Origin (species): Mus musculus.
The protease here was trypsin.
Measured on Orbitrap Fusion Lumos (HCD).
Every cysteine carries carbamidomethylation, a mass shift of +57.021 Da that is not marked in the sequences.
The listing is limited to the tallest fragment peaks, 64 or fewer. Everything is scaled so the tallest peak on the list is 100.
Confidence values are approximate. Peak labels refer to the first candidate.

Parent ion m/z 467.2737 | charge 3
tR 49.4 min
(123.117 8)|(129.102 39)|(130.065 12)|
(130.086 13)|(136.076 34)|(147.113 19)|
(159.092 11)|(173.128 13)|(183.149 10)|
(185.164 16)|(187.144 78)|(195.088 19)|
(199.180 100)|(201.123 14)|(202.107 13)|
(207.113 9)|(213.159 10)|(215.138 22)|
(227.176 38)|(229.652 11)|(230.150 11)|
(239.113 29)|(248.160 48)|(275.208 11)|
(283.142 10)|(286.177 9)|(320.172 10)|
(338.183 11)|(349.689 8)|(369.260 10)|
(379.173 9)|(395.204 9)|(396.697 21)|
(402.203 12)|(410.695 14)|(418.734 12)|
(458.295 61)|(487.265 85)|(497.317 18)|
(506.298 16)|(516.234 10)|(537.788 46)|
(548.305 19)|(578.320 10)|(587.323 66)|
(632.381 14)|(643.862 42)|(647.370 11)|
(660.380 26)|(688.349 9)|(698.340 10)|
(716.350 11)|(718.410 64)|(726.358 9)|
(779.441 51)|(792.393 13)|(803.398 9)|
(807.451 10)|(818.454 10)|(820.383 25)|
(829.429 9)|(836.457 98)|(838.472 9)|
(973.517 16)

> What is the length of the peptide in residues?
Residue count: 13.

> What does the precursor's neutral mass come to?
That works out to 1398.799 Da: (m/z − 1.00728) × 3.

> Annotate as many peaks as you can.
199.180 -> a2 | 836.457 -> y8 | 487.265 -> y9 2+ | 187.144 -> internal-IT-CO | 587.323 -> y11 2+ | 458.295 -> y4 | 779.441 -> y7 | 248.160 -> y2 | 537.788 -> y10 2+ | 643.862 -> y12 2+ | 129.102 -> y1-H2O | 227.176 -> b2 | 239.113 -> internal-TH | 215.138 -> internal-IT | 195.088 -> internal-HG | 147.113 -> y1 | 185.164 -> internal-LV-CO | 973.517 -> y9 | 201.123 -> internal-VT | 130.086 -> y1-NH3 | 173.128 -> internal-VT-CO | 418.734 -> y8 2+ | 230.150 -> y2-H2O | 338.183 -> internal-VTH | 229.652 -> y4 2+ | 578.320 -> y5-NH3 | 320.172 -> internal-VTH-H2O | 818.454 -> y8-H2O | 213.159 -> internal-LV | 395.204 -> internal-VTHG | 379.173 -> internal-HGPS

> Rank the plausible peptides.
LLVTHGPSHPITK
Est. probability: 99%